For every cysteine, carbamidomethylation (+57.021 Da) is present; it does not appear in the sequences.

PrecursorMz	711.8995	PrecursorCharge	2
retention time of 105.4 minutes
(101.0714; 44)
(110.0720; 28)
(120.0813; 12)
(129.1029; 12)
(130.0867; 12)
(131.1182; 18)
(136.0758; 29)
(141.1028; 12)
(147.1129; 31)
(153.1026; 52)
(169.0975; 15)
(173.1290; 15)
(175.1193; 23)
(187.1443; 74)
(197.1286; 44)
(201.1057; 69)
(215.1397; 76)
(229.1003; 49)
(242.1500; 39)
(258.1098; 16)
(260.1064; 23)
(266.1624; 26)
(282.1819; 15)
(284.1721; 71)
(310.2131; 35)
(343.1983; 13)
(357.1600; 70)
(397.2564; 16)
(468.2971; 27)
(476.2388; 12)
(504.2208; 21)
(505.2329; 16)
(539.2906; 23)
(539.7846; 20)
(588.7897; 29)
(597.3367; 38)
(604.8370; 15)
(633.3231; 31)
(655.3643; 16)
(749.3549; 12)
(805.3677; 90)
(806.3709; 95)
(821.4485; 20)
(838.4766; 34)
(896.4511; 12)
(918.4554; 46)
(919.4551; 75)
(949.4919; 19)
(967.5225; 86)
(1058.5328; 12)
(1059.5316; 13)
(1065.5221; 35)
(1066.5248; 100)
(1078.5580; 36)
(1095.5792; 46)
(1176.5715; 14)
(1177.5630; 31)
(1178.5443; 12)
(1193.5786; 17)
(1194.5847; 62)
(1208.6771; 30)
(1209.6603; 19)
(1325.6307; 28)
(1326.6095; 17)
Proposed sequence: ITLQEQIEAIHK
Reliability: 99%
Calculated mass: 1421.7878 Da | Precursor mass error: -2.4 ppm | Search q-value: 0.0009 | Precursor neutral mass: 1421.784 Da | Termini: one end was not made by the enzyme
Fragment ions: y1 at 147.1129; y2 at 284.1721; y3 at 397.2564; y4 at 468.2971; y5 at 597.3367; y7 at 838.4766; y8 at 967.5225; y9 at 1095.5792; y10^2 at 604.8370; y11^2 at 655.3643; b2 at 215.1397; y1-18 at 129.1029; y1-17 at 130.0867; y2-18 at 266.1624; y7-17 at 821.4485; y9-17 at 1078.5580; y9-18^2 at 539.2906; y9-17^2 at 539.7846; b2-18 at 197.1286; b3-18 at 310.2131; a2 at 187.1443; internal TLQ at 343.1983; immonium Q at 101.0714; immonium H at 110.0720

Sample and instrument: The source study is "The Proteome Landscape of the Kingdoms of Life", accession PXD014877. The sample: organism: Gallus gallus; fraction: high-pH fraction 7. Proteins were proteolysed with trypsin. The fragmentation method was HCD, and the measurements were made on Q Exactive.